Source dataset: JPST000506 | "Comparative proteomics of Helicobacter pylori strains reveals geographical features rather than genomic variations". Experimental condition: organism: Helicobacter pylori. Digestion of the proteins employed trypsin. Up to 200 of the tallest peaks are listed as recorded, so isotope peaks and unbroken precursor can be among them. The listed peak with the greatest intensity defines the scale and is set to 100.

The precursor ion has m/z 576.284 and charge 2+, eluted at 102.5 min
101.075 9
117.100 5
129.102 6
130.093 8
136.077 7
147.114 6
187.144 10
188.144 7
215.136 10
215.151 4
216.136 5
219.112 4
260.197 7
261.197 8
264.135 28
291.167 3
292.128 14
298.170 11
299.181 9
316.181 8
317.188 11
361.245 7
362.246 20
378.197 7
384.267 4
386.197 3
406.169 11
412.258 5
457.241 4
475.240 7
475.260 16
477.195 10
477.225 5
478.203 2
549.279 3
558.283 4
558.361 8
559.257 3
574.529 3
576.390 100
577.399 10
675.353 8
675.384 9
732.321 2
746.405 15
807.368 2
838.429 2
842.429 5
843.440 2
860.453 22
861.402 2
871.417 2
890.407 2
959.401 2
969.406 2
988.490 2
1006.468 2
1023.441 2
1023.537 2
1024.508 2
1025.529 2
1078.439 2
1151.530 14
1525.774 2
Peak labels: y1+ 147.114, y3+ 291.167, y4+ 378.197, y5+ 475.260, y8+ 746.405, y9+ 860.453, b2+ 292.128, b3+ 406.169, b8+ 861.402, y1-H2O+ 129.102, y5-H2O+ 457.241, y6-H2O+ 558.283, y9-H2O+ 842.429, y10-NH3+ 1006.468, b5-NH3+ 559.257, a2+ 264.135, Y immonium 136.077, y9-H2O+ 13C 843.440
First choice: [Carbamidomethyl]-AYNAVTPSSGK
Posterior probability: 70%
Measured neutral mass: 1150.553 Da